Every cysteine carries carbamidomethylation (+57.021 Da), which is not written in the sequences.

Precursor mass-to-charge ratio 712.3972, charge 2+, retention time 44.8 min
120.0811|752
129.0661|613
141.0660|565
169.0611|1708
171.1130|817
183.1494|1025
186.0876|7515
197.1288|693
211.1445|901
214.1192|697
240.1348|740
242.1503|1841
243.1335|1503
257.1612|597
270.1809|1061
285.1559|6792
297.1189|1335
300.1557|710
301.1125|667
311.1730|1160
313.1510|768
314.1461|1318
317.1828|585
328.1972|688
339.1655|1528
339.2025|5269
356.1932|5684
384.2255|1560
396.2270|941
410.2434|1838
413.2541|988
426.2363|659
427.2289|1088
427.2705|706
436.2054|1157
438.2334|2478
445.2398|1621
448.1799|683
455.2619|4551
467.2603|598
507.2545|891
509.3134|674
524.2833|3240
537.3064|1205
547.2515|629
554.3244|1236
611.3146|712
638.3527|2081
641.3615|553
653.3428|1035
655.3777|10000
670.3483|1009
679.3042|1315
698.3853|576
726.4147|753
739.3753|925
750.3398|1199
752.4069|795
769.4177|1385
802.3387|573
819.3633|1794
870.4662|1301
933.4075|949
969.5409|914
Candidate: ANVAVVSGAPLQGQL
Chance of being right: 98%
Error: -2.3 ppm
Taxon: Homo sapiens
Neutral mass: 1422.780 Da
Peak annotations:
120.0811|752 [unknown]
129.0661|613 [internal GA]
141.0660|565 [unknown]
169.0611|1708 [b2-NH3+]
171.1130|817 [internal VA]
183.1494|1025 [internal PL-CO]
186.0876|7515 [b2+]
197.1288|693 [unknown]
211.1445|901 [internal PL]
214.1192|697 [internal NV]
240.1348|740 [unknown]
242.1503|1841 [y2-H2O+]
243.1335|1503 [y2-NH3+]
257.1612|597 [a3+]
270.1809|1061 [internal VAV]
285.1559|6792 [b3+]
297.1189|1335 [unknown]
300.1557|710 [y3-NH3+]
301.1125|667 [unknown]
311.1730|1160 [unknown]
313.1510|768 [internal SGAP]
314.1461|1318 [internal QGQ]
317.1828|585 [y3+]
328.1972|688 [a4+]
339.1655|1528 [b4-NH3+]
339.2025|5269 [internal PLQ]
356.1932|5684 [b4+]
384.2255|1560 [internal NVAV]
396.2270|941 [internal PLQG]
410.2434|1838 [internal APLQ]
413.2541|988 [unknown]
426.2363|659 [unknown]
427.2289|1088 [y4-H2O+]
427.2705|706 [unknown]
436.2054|1157 [unknown]
438.2334|2478 [b5-NH3+]
445.2398|1621 [y4+]
448.1799|683 [unknown]
455.2619|4551 [b5+]
467.2603|598 [unknown]
507.2545|891 [unknown]
509.3134|674 [unknown]
524.2833|3240 [internal PLQGQ]
537.3064|1205 [b6-NH3+]
547.2515|629 [unknown]
554.3244|1236 [b6+]
611.3146|712 [unknown]
638.3527|2081 [y6-NH3+]
641.3615|553 [b7+]
653.3428|1035 [unknown]
655.3777|10000 [y6+]
670.3483|1009 [unknown]
679.3042|1315 [unknown]
698.3853|576 [b8+]
726.4147|753 [y7+]
739.3753|925 [unknown]
750.3398|1199 [unknown]
752.4069|795 [unknown]
769.4177|1385 [b9+]
802.3387|573 [unknown]
819.3633|1794 [unknown]
870.4662|1301 [y9+]
933.4075|949 [unknown]
969.5409|914 [y10+]

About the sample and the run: Origin (species): Homo sapiens. The experiment used HCD for fragmentation.